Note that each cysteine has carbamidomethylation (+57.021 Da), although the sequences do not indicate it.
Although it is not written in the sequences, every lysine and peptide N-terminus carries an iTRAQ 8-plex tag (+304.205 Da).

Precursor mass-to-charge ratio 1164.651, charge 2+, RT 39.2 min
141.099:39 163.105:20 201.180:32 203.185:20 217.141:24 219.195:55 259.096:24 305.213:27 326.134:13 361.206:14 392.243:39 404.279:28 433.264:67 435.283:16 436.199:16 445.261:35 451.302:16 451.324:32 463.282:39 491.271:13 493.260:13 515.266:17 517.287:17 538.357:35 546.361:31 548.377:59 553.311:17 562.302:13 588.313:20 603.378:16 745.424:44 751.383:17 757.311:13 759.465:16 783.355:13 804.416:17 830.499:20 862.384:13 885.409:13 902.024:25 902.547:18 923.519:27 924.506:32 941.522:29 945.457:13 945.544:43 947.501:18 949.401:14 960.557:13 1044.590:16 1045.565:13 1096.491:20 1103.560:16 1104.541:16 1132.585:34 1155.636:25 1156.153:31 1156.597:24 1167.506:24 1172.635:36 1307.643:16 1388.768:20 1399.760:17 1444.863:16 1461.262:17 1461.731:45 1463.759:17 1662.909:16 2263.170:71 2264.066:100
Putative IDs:
1) QIGNLDVETIFQQSK (confidence 99%)
PTMs: only the fixed ones; Calculated monoisotopic mass: 2327.2946 Da; Explained intensity: 26%; Bonds covered: 10 of 14; Taxon: Arachis hypogaea; Neutral mass: 2327.287 Da; Order not fixed by the main ion series: N4-L5, E8-I10, F11-Q12
Assignments: b1+ = 433.26; b6+ = 945.54; y2+ = 538.36; y1+ = 451.32; y5-NH3+ = 924.51; b2+ = 546.36; prec-NH3++ = 1156.15; y5+ = 941.52; intact tag = 305.21; y5-H2O+ = 923.52; prec-H2O++ = 1155.64; b8-NH3+ = 1156.60; b5+ = 830.50; b7+ = 1044.59; b3+ = 603.38; b12+ = 1662.91

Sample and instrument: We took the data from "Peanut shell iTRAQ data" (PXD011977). The sample was prepared from Arachis hypogaea. Sample conditions: run type: fraction series; material: shell; extract: high-pH reversed-phase peptide fraction; itraq channels: mixed treatment conditions. Proteins were cut into peptides with trypsin. The instrument in this experiment was TripleTOF 5600.